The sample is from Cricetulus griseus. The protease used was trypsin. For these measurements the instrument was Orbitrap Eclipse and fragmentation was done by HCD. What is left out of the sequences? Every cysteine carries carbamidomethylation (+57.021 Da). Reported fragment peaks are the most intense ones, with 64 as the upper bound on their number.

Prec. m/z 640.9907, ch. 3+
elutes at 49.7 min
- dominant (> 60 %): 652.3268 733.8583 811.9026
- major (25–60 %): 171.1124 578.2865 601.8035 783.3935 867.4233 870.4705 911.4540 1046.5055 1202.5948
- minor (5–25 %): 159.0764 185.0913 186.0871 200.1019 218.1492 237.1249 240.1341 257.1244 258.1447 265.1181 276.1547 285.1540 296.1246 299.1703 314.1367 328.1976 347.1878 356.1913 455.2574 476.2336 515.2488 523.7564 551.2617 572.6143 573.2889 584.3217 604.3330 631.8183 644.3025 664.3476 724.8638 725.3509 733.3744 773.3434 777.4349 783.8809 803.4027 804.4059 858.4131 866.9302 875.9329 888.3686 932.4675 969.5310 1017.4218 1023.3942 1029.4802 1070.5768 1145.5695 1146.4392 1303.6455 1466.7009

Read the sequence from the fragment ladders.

The precursor has m/z 640.9907 and charge 3+, which gives a neutral mass of 1919.950 Da.

In the y series, reading runs from the C-terminus and begins at water plus a proton (19.018):
y2 276.1547: +257.1369 = a gap (could be E + K, or R + T, in either order)
y3 347.1878: +71.0331 = A
y4 476.2336: +129.0458 = E
y5 604.3330: +128.0994 = K
y6 733.3744: +129.0414 = E
y7 804.4059: +71.0315 = A
y8 932.4675: +128.0616 = Q
y9 1046.5055: +114.0380 = N
y10 1145.5695: +99.0640 = V
y11 1202.5948: +57.0253 = G
y12 1303.6455: +101.0507 = T
y13 1466.7009: +163.0554 = Y
Last y ion to whole peptide (MH+): 454.26 = a gap, left open

b series read N-terminus first; origin at a proton (1.007):
b2 171.1124: +170.1051 = a gap (could be A + V, or G + L/I, in either order)
b3 299.1703: +128.0579 = Q
b4 356.1913: +57.0210 = G
b5 455.2574: +99.0661 = V

These singly charged ions give only part of the sequence: <gap 170.1051>QGVYTGVNQAEKEA<gap 257.1369>.

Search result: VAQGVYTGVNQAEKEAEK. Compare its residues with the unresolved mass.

170.1051 Da is VA, whose residues add up to 170.106.
257.1369 Da is EK, whose residues add up to 257.138.
Calculated mass 1919.959 Da; observed 1919.950 Da.

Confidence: almost certain, 99%
What each peak is:
- 159.0764: TG internal
- 171.1124: b_2
- 186.0871: QG internal
- 200.1019: AQ internal
- 237.1249: YT-CO internal
- 257.1244: AQG internal
- 258.1447: y_2-H2O
- 265.1181: YT internal
- 276.1547: y_2
- 285.1540: QGV internal
- 299.1703: b_3
- 328.1976: a_4
- 347.1878: y_3
- 356.1913: b_4
- 455.2574: b_5
- 476.2336: y_4
- 515.2488: y_9-NH3(2+)
- 523.7564: y_9(2+)
- 573.2889: y_10(2+)
- 601.8035: y_11(2+)
- 604.3330: y_5
- 652.3268: y_12(2+)
- 725.3509: y_13-NH3(2+)
- 733.3744: y_6
- 733.8583: y_13(2+)
- 783.3935: y_14(2+)
- 804.4059: y_7
- 811.9026: y_15(2+)
- 866.9302: y_16-H2O(2+)
- 867.4233: y_16-NH3(2+)
- 875.9329: y_16(2+)
- 911.4540: y_17(2+)
- 932.4675: y_8
- 1029.4802: y_9-NH3
- 1046.5055: y_9
- 1145.5695: y_10
- 1202.5948: y_11
- 1303.6455: y_12
- 1466.7009: y_13
Further peaks fit a co-eluting peptide: DPTVSSHLIDAK, 2+, precursor 641.83. Ions: y_2 218.1492, b_3 314.1367, y_8 870.4705, y_9 969.5310, y_10 1070.5768